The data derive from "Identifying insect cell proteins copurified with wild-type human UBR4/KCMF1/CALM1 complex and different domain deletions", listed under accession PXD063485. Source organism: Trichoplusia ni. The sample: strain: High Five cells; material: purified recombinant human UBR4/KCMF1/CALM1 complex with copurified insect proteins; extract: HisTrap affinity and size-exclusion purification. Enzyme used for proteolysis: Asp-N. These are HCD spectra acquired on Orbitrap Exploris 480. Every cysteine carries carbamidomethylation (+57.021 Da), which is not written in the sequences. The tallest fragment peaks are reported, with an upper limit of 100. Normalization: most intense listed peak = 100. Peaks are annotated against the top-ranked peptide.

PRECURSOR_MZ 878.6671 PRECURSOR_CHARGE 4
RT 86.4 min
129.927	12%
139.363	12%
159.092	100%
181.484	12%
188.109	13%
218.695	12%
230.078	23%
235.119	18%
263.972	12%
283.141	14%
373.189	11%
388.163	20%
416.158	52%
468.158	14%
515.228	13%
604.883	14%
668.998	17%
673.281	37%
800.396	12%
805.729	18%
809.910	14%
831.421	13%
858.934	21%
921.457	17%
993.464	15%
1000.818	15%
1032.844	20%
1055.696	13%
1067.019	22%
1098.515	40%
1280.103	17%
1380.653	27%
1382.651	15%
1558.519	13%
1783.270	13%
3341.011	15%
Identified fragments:
ion	m/z
y6	673.28
y10	1098.52
y13	1380.65
y29 3+	1032.84
b2	230.08
b3	416.16
b4	515.23
a3	388.16
int PH	235.12
int PGQ	283.14
int WVS	373.19
immonium W	159.09
Best hit: DNWVSLLQKHSNTSSPAHEPGQPQSLPHMAMS 0.60
Measured neutral mass: 3510.639 Da